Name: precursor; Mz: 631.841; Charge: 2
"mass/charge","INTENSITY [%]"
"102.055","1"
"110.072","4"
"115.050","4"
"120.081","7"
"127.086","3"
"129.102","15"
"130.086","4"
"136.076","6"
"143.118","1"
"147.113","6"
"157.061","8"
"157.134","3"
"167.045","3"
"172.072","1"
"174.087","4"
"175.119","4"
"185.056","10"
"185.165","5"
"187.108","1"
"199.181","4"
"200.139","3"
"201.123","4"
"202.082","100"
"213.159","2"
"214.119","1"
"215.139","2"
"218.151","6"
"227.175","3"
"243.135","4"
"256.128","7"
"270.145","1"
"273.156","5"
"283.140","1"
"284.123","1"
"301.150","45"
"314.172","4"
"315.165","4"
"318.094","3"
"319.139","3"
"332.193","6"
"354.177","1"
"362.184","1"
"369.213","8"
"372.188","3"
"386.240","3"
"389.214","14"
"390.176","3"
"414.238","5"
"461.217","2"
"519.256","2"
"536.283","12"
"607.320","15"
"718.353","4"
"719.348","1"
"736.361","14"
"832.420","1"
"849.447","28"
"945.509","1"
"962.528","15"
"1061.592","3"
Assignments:
  102.055 immonium E
  120.081 immonium F
  129.102 y1-H2O
  130.086 y1-NH3
  147.113 y1
  172.072 int GN
  174.087 a2
  185.056 b2-NH3
  185.165 int VI-CO
  199.181 int IL-CO
  200.139 y2-H2O
  201.123 y2-NH3
  202.082 b2
  213.159 int VI
  214.119 int NV
  215.139 int LE-CO
  218.151 y2
  227.175 int IL
  243.135 int LE
  273.156 a3
  283.140 b3-H2O
  284.123 b3-NH3
  301.150 b3
  314.172 int LEA
  315.165 y3-NH3
  319.139 int FGN
  332.193 y3
  372.188 y4-NH3
  386.240 a4
  389.214 y4
  390.176 int AFGN
  414.238 b4
  519.256 y5-NH3
  536.283 y5
  607.320 y6
  718.353 y7-H2O
  736.361 y7
  832.420 y8-NH3
  849.447 y8
  945.509 y9-NH3
  962.528 y9
  1061.592 y10
Sequence: SNVILEAFGNAK - very strong, 99%
Modifications: none
Elemental formula: C56H91N15O18
Theoretical neutral mass: 1261.6667 Da
Bond coverage: 10 of 11
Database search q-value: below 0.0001
Protein match: Myosin ID (DPMN_061933, A0A9D4HHM2)
Protein positions: 143-154
Protein's organism: Dreissena polymorpha
Observed mass: 1261.667 Da
Order not shown by the fragments: S1-N2

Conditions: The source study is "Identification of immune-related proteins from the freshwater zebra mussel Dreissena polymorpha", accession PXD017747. Source organism: Dreissena polymorpha. The peptides come from proteins digested with trypsin. The instrument used was Q Exactive HF.